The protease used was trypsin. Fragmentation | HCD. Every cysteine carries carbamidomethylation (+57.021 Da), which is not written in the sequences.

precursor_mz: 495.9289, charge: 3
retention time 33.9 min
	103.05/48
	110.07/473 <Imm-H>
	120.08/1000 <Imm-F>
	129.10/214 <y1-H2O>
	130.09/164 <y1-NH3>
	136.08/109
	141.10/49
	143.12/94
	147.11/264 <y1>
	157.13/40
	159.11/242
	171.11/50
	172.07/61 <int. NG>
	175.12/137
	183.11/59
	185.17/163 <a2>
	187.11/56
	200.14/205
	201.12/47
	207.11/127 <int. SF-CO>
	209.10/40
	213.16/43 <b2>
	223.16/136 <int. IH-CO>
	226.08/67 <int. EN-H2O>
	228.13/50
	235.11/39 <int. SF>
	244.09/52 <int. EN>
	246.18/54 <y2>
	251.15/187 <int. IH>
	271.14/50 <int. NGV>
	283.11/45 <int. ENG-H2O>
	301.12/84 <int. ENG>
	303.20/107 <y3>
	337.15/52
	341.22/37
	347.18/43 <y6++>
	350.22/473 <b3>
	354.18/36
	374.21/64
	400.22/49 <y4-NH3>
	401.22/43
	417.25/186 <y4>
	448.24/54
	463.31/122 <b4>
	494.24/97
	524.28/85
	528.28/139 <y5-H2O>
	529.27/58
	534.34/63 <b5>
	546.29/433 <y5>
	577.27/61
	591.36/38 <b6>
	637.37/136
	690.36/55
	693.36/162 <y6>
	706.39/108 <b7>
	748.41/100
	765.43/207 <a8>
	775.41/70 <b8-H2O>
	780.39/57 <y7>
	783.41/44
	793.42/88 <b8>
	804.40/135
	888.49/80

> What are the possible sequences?
1) VIHIAGDSFENGVK [firm]

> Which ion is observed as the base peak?
Ion Imm-F is the peak at m/z 120.08: the immonium ion of phenylalanine.

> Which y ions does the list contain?
y1, y2, y3, y4, y5, y6 and y7.

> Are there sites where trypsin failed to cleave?
There are none.